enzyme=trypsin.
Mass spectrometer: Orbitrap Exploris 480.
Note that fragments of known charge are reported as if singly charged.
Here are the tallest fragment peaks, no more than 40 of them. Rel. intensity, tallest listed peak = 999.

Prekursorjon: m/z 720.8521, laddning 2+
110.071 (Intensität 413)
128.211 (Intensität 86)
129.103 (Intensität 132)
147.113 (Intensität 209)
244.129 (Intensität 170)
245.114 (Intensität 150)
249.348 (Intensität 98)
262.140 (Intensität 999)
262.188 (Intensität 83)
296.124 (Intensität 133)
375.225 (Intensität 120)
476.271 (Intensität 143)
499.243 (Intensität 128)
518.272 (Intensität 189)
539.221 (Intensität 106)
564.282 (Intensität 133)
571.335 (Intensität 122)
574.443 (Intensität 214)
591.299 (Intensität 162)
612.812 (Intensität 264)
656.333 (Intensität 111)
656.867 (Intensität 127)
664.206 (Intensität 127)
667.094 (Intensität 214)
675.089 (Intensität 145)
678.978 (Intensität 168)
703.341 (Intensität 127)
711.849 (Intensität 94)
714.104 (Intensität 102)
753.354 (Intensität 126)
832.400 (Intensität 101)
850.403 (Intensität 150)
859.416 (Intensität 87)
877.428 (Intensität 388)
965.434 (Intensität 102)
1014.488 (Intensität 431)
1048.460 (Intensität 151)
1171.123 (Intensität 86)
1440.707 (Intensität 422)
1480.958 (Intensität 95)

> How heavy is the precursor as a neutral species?
1439.690 Da. Working: subtract the proton mass 1.00728 from the m/z, then multiply by 2.

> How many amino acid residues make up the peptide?
Peptide length = 13 residues.

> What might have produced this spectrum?
ESPLHGTQN[Deamidated]TIN[Deamidated]K (confidence 0.99)

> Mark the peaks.
147.113 is y1; 262.140 is y2; 375.225 is y3; 476.271 is y4; 591.299 is y5; 877.428 is y8; 1014.488 is y9; 612.812 is y11^2; 656.333 is y12^2; 564.282 is b5; 850.403 is b8; 965.434 is b9; 129.103 is y1-H2O; 244.129 is y2-H2O; 245.114 is y2-NH3; 859.416 is y8-H2O; 296.124 is b3-H2O; 832.400 is b8-H2O; 1048.460 is b10-H2O; 711.849 is precursor-H2O^2; 1440.707 is precursor; 110.071 is H immonium

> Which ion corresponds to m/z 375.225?
That's y3 at m/z 375.225, in other words the last 3 residues (INK), charge 1+.

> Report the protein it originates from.
Avidin (AVD, P02701, Gallus gallus), residues 70 to 82.

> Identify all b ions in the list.
b5, b8 and b9.

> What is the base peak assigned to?
The identity of the m/z 262.140 peak is y2: the last 2 residues (NK), charge 1+.